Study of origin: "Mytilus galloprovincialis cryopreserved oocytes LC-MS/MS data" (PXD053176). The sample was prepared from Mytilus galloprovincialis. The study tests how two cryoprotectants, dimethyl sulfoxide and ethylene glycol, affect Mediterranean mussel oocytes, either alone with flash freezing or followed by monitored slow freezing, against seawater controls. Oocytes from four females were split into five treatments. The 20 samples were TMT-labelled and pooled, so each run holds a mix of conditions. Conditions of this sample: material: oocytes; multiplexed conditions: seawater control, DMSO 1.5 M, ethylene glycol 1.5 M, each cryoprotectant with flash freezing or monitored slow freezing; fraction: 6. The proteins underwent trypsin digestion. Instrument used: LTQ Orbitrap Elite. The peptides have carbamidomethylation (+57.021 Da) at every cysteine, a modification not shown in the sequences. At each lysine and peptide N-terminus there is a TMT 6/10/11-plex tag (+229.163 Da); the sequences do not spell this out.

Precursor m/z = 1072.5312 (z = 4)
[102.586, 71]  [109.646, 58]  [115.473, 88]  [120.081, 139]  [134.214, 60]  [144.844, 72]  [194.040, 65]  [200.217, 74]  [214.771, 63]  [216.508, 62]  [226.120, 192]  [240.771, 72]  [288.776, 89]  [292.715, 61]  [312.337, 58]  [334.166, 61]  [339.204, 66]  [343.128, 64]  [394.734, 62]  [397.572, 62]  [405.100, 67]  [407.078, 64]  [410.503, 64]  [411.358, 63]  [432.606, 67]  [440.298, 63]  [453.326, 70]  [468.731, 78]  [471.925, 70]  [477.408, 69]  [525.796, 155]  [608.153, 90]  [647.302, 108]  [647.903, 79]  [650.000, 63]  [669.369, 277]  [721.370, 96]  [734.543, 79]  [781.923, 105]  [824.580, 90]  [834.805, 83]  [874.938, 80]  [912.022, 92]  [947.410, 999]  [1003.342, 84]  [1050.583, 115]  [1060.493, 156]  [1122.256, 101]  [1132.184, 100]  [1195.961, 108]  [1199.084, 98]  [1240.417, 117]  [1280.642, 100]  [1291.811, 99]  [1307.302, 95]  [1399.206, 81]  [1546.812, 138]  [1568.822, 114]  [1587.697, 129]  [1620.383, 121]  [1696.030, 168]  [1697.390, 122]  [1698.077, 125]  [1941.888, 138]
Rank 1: GDMNNADILCAFQAPQITQCFVEGIVDQPRPPSNVR
Assignment confidence: uncertain, 60%
Could also be: anything else (uncertain, 40%)
Interpreted peaks: 120.081 = F immonium | 339.204 = int PQI | 525.796 = y9++ | 647.302 = b4 | 669.369 = y6 | 947.410 = b7 | 1050.583 = y9 | 1060.493 = b8 | 1546.812 = y14-NH3